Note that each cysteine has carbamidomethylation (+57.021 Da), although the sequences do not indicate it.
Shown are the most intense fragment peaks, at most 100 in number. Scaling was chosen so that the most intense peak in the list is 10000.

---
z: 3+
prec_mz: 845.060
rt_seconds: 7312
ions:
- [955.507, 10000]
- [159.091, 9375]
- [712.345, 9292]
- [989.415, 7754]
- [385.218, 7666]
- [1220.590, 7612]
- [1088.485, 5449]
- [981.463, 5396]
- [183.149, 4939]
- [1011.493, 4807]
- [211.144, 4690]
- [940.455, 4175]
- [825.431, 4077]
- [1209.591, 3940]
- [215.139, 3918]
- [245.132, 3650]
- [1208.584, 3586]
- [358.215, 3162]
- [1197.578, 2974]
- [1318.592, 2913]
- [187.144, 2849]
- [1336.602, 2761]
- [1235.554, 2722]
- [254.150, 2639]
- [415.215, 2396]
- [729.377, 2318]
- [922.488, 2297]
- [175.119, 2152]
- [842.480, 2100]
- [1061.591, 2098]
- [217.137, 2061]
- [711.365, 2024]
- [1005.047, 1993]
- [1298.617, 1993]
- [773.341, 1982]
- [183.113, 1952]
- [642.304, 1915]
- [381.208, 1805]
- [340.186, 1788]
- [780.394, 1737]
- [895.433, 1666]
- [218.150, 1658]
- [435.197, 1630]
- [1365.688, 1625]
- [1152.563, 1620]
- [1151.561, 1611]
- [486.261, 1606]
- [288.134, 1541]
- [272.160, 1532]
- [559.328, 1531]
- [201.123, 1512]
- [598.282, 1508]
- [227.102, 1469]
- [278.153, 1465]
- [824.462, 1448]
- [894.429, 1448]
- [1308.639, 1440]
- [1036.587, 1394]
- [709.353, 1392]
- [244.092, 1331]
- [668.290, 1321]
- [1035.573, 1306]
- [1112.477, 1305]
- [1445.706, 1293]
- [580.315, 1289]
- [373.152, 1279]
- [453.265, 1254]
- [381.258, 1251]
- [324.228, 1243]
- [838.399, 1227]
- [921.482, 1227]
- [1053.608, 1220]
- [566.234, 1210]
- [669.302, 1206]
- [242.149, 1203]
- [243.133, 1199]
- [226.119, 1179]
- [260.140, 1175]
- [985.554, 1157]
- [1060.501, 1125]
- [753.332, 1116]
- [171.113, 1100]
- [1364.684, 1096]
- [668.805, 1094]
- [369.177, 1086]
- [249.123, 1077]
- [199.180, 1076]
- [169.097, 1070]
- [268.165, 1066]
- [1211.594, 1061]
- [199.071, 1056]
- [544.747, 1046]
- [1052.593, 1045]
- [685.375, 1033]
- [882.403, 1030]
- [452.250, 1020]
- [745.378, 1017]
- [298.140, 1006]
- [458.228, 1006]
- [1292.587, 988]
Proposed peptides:
1. RLDPCMSEVFTWADLPEAHMK (confident)
Elemental formula: C111H169N29O33S3; Theoretical neutral mass: 2532.1600 Da; Intensity explained: 37%; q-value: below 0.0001; Protein's organism: Ruegeria pomeroyi; Precursor neutral mass: 2532.158 Da
Matched peaks:
y(2) 278.153
y(3) 415.215
y(6) 712.345
y(7) 825.431
y(8) 940.455
y(9) 1011.493
y(10) 1197.578
y(11) 1298.617
b(3) 385.218
b(5) 642.304
b(6) 773.341
b(8) 989.415
b(9) 1088.485
b(9)++ 544.747
b(10) 1235.554
b(11) 1336.602
b(11)++ 668.805
y(2)-H2O 260.140
b(11)-H2O 1318.592
b(12)-NH3++ 753.332
int(PEA) 298.140
int(LPE) 340.186
int(WAD) 373.152
int(PEAH) 435.197
imm W 159.091
b(11)++ 13C 669.302
Looks chimeric with: LSALTDGAIPLIGVGGISNAEQAYAK (3+), giving b(2) 201.123, y(2) 218.150, b(3) 272.160, y(4) 452.250, y(6) 709.353, b(8) 729.377, y(7) 780.394, y(8) 894.429, y(9) 981.463, b(11) 1052.593, y(12) 1208.584, y(14) 1364.684

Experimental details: Organisms in this study: Alteromonas macleodii and Ruegeria pomeroyi DSS-3. The sample: strain: DSS-3; material: cells; medium: glucose + acetate. Digestion: trypsin. Tandem mass spectra were obtained on Orbitrap Fusion.